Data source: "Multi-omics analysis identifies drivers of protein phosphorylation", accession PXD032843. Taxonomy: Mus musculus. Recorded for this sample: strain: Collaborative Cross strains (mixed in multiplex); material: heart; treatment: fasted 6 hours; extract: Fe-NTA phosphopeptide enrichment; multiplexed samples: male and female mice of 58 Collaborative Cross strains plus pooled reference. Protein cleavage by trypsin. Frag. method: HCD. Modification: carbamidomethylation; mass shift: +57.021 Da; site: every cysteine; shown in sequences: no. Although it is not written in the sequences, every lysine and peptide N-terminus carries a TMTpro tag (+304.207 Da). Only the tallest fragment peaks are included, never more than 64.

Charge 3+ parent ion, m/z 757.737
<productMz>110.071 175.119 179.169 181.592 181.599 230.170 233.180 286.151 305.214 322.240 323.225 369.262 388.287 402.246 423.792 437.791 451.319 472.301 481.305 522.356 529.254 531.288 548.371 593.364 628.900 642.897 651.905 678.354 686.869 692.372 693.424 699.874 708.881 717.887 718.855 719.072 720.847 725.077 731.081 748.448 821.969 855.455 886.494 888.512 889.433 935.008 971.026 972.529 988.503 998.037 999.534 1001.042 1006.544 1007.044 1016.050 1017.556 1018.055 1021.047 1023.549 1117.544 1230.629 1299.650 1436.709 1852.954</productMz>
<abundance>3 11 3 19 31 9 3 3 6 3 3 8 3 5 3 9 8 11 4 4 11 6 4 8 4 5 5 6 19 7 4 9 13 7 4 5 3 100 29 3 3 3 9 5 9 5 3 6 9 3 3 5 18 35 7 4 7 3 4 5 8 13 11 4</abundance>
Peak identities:
m/z 175.119: y1
m/z 402.246: y3
m/z 531.288: y4
m/z 889.433: y7
m/z 988.503: y8
m/z 1117.544: y9
m/z 1230.629: y10
m/z 369.262: b1++
m/z 437.791: b2++
m/z 286.151: y2-NH3
m/z 1299.650: y11-H3PO4
m/z 1436.709: y12-H3PO4
m/z 718.855: y12-H3PO4++
m/z 472.301: b3-H3PO4++
m/z 593.364: b5-H3PO4++
m/z 642.897: b6-H3PO4++
m/z 693.424: b7-H3PO4++
m/z 821.969: b9-H3PO4++
m/z 886.494: b10-H3PO4++
m/z 725.077: precursor-H3PO4+++
m/z 110.071: immonium H
m/z 305.214: whole tag
Best candidate: KHS[Phospho]LEVTQEEVQR - 0.99
Modifications: phosphorylation on S3; Calculated mass: 2270.1917 Da; Explained intensity: 43%; Bond coverage: 9 of 12; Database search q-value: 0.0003; Source protein: Microtubule-associated serine/threonine-protein kinase 4 (Mast4, Q811L6); Residues: 1463-1475; Observed mass: 2270.189 Da; Order taken from the database: T7-E9, V11-Q12